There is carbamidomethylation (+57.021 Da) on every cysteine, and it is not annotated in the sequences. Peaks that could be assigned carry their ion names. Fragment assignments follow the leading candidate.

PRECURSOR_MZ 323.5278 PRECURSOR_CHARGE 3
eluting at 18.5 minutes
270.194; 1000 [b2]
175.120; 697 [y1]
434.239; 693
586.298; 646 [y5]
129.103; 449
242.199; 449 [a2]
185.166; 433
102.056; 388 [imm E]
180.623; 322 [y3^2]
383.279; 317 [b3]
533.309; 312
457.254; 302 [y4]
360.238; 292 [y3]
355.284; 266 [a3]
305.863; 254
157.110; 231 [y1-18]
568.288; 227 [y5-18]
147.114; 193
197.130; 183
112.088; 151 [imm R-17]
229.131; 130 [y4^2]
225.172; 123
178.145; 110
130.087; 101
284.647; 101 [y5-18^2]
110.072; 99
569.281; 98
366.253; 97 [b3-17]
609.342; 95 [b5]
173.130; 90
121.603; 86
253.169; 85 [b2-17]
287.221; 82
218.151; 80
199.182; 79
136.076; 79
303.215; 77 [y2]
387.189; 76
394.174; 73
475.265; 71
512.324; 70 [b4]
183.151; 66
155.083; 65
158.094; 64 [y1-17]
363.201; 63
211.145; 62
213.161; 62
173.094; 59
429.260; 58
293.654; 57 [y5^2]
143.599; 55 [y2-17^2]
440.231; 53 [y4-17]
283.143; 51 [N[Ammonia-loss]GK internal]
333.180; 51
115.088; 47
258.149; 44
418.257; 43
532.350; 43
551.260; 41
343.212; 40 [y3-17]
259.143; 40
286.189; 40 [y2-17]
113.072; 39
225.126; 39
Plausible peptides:
1. RLIEN[Ammonia-loss]GKR: 90%
Modifications: ammonia loss on N5; Elemental formula: C41H73N15O12; Bonds covered: 6 of 7; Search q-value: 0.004; Precursor neutral mass: 967.562 Da; Residues the ladder does not order: R1-L2

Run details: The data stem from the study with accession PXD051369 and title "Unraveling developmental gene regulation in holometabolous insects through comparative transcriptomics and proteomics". The analysed material came from Bombyx mori. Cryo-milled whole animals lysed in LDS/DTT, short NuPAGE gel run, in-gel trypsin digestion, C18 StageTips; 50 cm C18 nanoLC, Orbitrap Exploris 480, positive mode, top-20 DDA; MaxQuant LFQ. The sample: material: whole animal; time: egg, freshly laid (white); stage: egg. Proteolysis was carried out with trypsin. Precursors were fragmented using HCD; instrument: Orbitrap Exploris 480.